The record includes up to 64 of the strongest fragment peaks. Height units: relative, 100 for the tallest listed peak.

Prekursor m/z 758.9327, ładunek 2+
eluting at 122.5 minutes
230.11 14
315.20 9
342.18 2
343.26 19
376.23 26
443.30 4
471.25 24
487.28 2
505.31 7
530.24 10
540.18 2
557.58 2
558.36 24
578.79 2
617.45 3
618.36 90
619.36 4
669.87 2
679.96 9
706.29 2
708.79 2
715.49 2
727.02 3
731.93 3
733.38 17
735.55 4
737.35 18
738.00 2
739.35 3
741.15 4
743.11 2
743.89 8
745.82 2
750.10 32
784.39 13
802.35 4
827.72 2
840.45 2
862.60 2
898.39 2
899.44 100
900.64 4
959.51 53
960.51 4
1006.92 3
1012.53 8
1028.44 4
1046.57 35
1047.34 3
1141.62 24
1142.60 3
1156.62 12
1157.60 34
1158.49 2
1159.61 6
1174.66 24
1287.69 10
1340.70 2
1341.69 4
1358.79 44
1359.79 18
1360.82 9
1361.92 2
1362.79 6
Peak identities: y1 = 376.23, y2 = 505.31, y3 = 618.36, y4 = 733.38, y5 = 862.60, y6 = 959.51, y7 = 1046.57, y8 = 1174.66, b1 = 343.26, b2 = 471.25, b3 = 558.36, b5 = 784.39, b6 = 899.44, b7 = 1012.53, b8 = 1141.62, y2-H2O = 487.28, y4-H2O = 715.49, y7-H2O = 1028.44, y8-H2O = 1156.62, y8-NH3 = 1157.60, a1 = 315.20, a2 = 443.30, a3 = 530.24, precursor-H2O++ = 750.10, y3 isotope = 619.36, b6 isotope = 900.64, y6 isotope = 960.51, b8 isotope = 1142.60, y8-NH3 isotope = 1158.49
Rank 1: (+229.16)-IQSPEDLEK(+229.16) (confidence 99%)
Calculated monoisotopic mass: 1515.8550 Da; Error: -2.7 ppm; Intensity explained: 74%; Backbone bonds with an ion: 8 of 8; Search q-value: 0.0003; Observed mass: 1515.851 Da; Cleavage: one end was not made by the enzyme

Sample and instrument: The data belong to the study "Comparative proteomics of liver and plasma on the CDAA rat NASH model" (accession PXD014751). Species sampled: Rattus norvegicus. Sample conditions: strain: Han Wistar (RjHan:WI); time: 12 weeks on diet; diet: CDAA and CSAA animals mixed in one TMT plex. The proteins were cleaved with trypsin. Spectra from Orbitrap Fusion Lumos, fragmentation method CID. Fragment tolerance: 0.5 m/z.